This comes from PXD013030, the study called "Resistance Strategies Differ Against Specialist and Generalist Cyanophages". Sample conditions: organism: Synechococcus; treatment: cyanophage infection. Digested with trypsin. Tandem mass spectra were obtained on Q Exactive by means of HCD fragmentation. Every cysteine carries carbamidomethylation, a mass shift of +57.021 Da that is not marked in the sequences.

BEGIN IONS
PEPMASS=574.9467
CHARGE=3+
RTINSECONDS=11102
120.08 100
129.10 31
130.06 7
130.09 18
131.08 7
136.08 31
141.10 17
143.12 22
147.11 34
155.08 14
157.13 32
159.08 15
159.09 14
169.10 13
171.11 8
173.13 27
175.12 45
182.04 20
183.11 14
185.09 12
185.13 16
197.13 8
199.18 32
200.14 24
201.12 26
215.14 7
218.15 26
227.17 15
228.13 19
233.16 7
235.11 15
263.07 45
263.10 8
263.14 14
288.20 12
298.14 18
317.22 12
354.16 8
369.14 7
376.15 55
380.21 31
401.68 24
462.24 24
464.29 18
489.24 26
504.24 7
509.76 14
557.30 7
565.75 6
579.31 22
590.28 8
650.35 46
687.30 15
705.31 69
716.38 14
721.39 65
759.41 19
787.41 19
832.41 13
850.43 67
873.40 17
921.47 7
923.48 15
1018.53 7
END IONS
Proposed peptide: DM[+15.9949]LLTDPAEAADFVAK (confident)
Elemental formula: C75H119N17O27S; Monoisotopic mass: 1721.8182 Da; Matched intensity: 63%; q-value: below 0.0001; Residues the ladder does not order: D1-M2
Annotated peaks: 120.08 = immonium F | 129.10 = y(1)-H2O+ | 130.09 = y(1)-NH3+ | 141.10 = int. PA-CO | 143.12 = int. VA-CO | 147.11 = y(1)+ | 169.10 = int. PA | 171.11 = int. VA | 197.13 = int. LT-H2O | 199.18 = int. LL-CO | 200.14 = y(2)-H2O+ | 201.12 = y(2)-NH3+ | 215.14 = int. LT | 218.15 = y(2)+ | 227.17 = int. LL | 263.07 = b(2)+ | 298.14 = int. PAE | 317.22 = y(3)+ | 376.15 = b(3)+ | 464.29 = y(4)+ | 489.24 = b(4)+ | 509.76 = y(10)++ | 579.31 = y(5)+ | 590.28 = b(5)+ | 650.35 = y(6)+ | 687.30 = b(6)-H2O+ | 705.31 = b(6)+ | 721.39 = y(7)+ | 850.43 = y(8)+ | 873.40 = b(8)+ | 921.47 = y(9)+